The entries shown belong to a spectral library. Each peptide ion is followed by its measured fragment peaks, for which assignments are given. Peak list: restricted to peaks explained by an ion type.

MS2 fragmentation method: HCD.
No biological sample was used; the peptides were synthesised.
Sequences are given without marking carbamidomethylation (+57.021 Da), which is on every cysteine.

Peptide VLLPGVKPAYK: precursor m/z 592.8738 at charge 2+
(430.256, 1000) y8^2+
(859.504, 825) y8
(213.160, 568) b2
(486.798, 533) y9^2+
(326.244, 252) b3
(185.165, 79) a2
(972.590, 74) y9
(543.340, 52) y10^2+
(478.266, 49) y4
(762.454, 38) y7
(147.113, 27) y1
(606.362, 25) y5
(579.392, 22) b6
(1038.626, 13) b10
(382.244, 12) int PGVK
(583.869, 12) prec-H2O^2+
(129.102, 11) y1-H2O
(705.430, 10) y6
Confidence: very high, 99%